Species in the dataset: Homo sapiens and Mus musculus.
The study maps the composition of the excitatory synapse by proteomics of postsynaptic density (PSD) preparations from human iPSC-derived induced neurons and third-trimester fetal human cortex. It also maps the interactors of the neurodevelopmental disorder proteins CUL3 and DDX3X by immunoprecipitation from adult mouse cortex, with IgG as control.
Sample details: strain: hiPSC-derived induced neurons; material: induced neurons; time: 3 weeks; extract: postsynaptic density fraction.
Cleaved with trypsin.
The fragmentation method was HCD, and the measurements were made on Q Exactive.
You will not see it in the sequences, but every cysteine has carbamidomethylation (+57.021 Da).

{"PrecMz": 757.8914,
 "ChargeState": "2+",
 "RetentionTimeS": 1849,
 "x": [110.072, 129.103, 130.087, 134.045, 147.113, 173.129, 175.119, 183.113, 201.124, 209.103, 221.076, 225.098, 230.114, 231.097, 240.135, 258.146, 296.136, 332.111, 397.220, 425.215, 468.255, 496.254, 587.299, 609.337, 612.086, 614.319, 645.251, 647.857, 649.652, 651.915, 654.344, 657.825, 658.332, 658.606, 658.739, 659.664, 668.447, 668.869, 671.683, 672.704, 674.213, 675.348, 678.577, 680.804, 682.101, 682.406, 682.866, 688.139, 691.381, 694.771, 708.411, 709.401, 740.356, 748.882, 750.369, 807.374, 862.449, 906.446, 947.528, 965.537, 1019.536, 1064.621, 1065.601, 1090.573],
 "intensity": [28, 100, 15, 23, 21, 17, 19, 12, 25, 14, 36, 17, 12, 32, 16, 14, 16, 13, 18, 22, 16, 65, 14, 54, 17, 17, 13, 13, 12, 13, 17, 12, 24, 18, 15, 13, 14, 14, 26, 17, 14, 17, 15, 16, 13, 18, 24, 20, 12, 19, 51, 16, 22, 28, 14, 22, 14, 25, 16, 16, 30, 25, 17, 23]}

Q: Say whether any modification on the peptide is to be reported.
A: Modified: yes (deamidation on Q12).

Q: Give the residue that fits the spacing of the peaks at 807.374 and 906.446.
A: The step is 99.072; valine (V) has residue mass 99.068 and matches it.

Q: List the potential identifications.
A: VTSHAIVKEVTQ[+0.9840]SD 98%

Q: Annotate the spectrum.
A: 134.045 = y1; 221.076 = y2; 807.374 = y7; 906.446 = y8; 1019.536 = y9; 1090.573 = y10; 614.319 = y11^2; 657.825 = y12^2; 201.124 = b2; 425.215 = b4; 496.254 = b5; 609.337 = b6; 708.411 = b7; 965.537 = b9; 1064.621 = b10; 647.857 = b12^2; 691.381 = b13^2; 332.111 = y3-18; 183.113 = b2-18; 947.528 = b9-18; 682.866 = b13-17^2; 173.129 = a2; 397.220 = a4; 468.255 = a5; 748.882 = precursor-18^2; 209.103 = int. HA; 225.098 = int. SH; 231.097 = int. TQ[+0.9840]; 240.135 = int. KE-18; 258.146 = int. KE; 296.136 = int. SHA; 110.072 = H immonium

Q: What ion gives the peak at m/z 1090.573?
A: The ion y10 accounts for m/z 1090.573: the last 10 residues (AIVKEVTQSD), charge 1+.